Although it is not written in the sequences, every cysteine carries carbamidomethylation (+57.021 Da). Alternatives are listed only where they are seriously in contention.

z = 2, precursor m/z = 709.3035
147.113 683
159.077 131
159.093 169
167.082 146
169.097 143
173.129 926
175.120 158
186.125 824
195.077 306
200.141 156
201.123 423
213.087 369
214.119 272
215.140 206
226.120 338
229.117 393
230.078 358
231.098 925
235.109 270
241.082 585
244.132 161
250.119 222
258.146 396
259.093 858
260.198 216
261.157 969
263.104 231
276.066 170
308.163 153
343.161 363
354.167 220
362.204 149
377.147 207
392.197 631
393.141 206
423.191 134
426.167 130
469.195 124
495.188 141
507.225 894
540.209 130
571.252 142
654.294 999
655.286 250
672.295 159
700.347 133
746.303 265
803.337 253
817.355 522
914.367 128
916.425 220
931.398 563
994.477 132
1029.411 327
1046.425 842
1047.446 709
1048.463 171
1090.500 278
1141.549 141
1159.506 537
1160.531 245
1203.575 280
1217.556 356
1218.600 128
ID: EELDNYFDMNK
Chance of being right: 99%
Calculated monoisotopic mass: 1416.5867 Da
Error: +4.0 ppm
Bond coverage: 9 of 10
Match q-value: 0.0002
Observed mass: 1416.592 Da
Residues whose order the peaks leave open: none
Ions assigned:
147.113 683 y1
159.077 131 ?
159.093 169 ?
167.082 146 ?
169.097 143 ?
173.129 926 ?
175.120 158 ?
186.125 824 ?
195.077 306 ?
200.141 156 ?
201.123 423 int LD-CO
213.087 369 ?
214.119 272 ?
215.140 206 ?
226.120 338 ?
229.117 393 int LD
230.078 358 int DN
231.098 925 a2
235.109 270 int FD-CO
241.082 585 b2-H2O
244.132 161 y2-NH3
250.119 222 ?
258.146 396 ?
259.093 858 b2
260.198 216 ?
261.157 969 y2
263.104 231 int FD
276.066 170 ?
308.163 153 ?
343.161 363 int LDN
354.167 220 b3-H2O
362.204 149 ?
377.147 207 ?
392.197 631 y3
393.141 206 int DNY
423.191 134 ?
426.167 130 int YFD
469.195 124 b4-H2O
495.188 141 ?
507.225 894 y4
540.209 130 int DNYF
571.252 142 y9-H2O++
654.294 999 y5
655.286 250 ?
672.295 159 ?
700.347 133 ?
746.303 265 b6-H2O
803.337 253 ?
817.355 522 y6
914.367 128 y7-NH3
916.425 220 ?
931.398 563 y7
994.477 132 ?
1029.411 327 ?
1046.425 842 y8
1047.446 709 ?
1048.463 171 ?
1090.500 278 ?
1141.549 141 ?
1159.506 537 y9
1160.531 245 ?
1203.575 280 ?
1217.556 356 ?
1218.600 128 ?

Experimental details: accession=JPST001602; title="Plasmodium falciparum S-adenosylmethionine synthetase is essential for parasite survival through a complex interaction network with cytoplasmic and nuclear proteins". Protein cleavage by trypsin. Which fragmentation method? HCD.